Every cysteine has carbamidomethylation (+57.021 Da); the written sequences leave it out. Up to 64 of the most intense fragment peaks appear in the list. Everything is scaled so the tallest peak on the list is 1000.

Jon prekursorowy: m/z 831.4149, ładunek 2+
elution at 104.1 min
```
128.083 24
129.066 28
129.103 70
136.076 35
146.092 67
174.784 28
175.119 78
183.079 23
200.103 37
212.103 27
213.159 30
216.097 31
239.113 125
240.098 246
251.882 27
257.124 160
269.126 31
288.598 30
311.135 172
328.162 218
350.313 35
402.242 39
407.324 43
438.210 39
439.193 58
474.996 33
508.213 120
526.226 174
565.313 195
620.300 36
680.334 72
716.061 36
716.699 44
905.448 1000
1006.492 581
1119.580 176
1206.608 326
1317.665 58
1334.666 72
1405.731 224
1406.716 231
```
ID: QQAQSLTPQDYNLR
Match probability: 99%
Formula: C70H112N22O25
Mass error: -1.0 ppm
Protein's organism: Homo sapiens
Measured neutral mass: 1660.815 Da
Order not shown by the fragments: P8-Q9, N12-L13
Annotation:
905.448	y7+
1006.492	y8+
1206.608	y10+
240.098	b2-NH3+
328.162	b3+
565.313	y4+
1119.580	y9+
526.226	b5-NH3+
311.135	b3-NH3+
257.124	b2+
239.113	b2-H2O+
175.119	y1+
680.334	y5+
1334.666	y11+
439.193	b4-NH3+
402.242	y3+
438.210	b4-H2O+
200.103	internal QA
136.076	immonium Y
216.097	internal QS

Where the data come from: Species: Homo sapiens. Sample details: strain: HEK293T; material: cells; method: Q Exactive, data-dependent MS/MS. How were the ions fragmented? By HCD.